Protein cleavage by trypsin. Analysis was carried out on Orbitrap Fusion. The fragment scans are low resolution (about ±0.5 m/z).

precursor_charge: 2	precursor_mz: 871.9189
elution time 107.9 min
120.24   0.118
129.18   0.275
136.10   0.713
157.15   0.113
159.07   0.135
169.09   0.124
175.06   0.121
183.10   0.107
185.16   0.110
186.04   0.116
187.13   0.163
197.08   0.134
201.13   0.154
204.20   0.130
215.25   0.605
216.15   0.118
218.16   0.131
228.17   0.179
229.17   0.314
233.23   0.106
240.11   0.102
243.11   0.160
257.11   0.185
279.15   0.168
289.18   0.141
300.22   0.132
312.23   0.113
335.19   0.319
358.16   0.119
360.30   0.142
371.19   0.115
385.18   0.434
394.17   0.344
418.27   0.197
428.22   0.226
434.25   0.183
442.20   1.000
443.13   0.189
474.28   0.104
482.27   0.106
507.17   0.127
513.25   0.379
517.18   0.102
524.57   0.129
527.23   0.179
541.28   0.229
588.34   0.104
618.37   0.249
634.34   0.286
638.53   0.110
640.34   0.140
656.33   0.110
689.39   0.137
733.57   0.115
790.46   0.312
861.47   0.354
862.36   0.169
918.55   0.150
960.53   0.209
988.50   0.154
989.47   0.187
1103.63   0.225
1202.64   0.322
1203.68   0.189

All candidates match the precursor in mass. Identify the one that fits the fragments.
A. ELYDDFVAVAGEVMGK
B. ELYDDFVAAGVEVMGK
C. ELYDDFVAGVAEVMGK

Option C. Matches among the b and y ions: 7 for A, 7 for B and 9 for C.

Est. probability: 99%
Identified fragments:
- y2, 204.20
- y3, 335.19
- y4, 434.25
- y6, 634.34
- y8, 790.46
- y9, 861.47
- y10, 960.53
- b2, 243.11
- y1-H2O, 129.18
- y2-H2O, 186.04
- y2-NH3, 187.13
- a2, 215.25
- imm(F), 120.24
- imm(Y), 136.10
- y9 M+1, 862.36